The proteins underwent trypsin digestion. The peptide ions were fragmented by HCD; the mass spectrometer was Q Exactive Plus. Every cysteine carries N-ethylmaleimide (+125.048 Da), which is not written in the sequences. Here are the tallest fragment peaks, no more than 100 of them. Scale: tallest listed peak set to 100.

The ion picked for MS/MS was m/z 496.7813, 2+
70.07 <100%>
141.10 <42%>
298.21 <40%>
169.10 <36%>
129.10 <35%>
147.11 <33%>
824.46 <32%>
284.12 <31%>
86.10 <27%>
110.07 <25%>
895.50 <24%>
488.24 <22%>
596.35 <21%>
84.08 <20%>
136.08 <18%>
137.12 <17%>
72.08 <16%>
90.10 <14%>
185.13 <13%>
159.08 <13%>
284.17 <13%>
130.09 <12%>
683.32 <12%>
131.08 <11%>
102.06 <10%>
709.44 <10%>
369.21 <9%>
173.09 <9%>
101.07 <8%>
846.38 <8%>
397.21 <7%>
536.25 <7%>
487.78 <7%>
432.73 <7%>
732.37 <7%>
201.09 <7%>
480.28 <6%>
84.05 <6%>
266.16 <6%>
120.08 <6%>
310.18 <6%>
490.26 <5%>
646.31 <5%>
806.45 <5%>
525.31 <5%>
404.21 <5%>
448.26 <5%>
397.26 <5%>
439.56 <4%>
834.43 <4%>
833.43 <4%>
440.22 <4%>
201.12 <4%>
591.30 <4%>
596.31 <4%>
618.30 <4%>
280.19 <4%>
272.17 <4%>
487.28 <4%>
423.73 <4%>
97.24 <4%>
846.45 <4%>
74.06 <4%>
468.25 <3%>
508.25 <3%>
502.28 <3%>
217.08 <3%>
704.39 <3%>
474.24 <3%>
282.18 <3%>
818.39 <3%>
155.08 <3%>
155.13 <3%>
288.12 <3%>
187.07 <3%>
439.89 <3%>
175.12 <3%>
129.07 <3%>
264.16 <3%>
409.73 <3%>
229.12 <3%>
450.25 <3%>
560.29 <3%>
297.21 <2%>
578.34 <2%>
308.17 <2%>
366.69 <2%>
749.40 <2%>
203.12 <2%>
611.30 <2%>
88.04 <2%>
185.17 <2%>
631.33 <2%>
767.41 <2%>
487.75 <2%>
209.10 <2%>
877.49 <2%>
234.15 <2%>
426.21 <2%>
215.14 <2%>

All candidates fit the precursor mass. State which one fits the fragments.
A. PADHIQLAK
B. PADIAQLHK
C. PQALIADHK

B. b and y ions matched in the spectrum: 9 for A, 16 for B and 6 for C.

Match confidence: 99%
Annotation:
70.07: Imm-P
141.10: a2
169.10: b2
129.10: y1-H2O
147.11: y1
824.46: y7
284.12: b3
86.10: Imm-L/I
110.07: Imm-H
895.50: y8
596.35: y5
84.08: Imm-K-NH3
185.13: int IA
159.08: int AD-CO
284.17: y2
130.09: y1-NH3
709.44: y6
369.21: a4
101.07: Imm-Q
397.21: b4
487.78: p-H2O++
84.05: Imm-Q-NH3
266.16: y2-H2O
806.45: y7-H2O
525.31: y4
448.26: y8++
397.26: y3
201.12: int DI-CO
596.31: b6
423.73: b8++
846.45: b8
468.25: b5
187.07: int AD
229.12: int DI
450.25: int AQLH
88.04: Imm-D
877.49: y8-H2O